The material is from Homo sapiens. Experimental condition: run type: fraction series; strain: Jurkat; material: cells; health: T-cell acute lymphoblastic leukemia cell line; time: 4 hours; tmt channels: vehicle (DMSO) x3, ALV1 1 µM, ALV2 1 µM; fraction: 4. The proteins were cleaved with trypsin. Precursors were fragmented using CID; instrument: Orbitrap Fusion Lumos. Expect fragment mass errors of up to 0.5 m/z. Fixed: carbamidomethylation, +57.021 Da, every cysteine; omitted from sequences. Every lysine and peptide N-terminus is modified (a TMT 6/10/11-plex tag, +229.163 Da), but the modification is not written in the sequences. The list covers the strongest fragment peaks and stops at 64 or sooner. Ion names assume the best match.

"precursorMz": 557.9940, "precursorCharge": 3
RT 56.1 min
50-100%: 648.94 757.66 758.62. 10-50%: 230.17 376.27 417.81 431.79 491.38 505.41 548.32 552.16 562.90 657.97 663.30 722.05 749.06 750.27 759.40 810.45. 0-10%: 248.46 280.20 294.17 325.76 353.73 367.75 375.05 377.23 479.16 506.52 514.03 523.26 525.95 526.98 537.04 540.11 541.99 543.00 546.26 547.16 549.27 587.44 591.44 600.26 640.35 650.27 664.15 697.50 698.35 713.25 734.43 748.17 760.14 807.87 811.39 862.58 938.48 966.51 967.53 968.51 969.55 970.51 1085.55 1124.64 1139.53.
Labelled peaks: y1 (376.27), y2 (491.38), y3 (548.32), y4 (663.30), y5 (810.45), y6 (938.48), y7 (1085.55), b1 (587.44), b1++ (294.17), b2++ (367.75), b3 (862.58), b3++ (431.79), b4++ (505.41), b5 (1124.64), b5++ (562.90), b6++ (591.44), b7++ (648.94), p-H2O+++ (552.16), y1 isotope (377.23), y3 isotope (549.27), y4 isotope (664.15), y5 isotope (811.39)
Top hit: KFQFDGDK
Probability correct: 0.99
Molecular formula: C69[13C]12H125N14[15N]3O20 | Calculated mass: 1670.9600 Da | Precursor mass error: +0.1 ppm | Matched intensity: 44% | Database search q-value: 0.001 | Precursor neutral mass: 1670.960 Da | Cleavage: one end was not made by the enzyme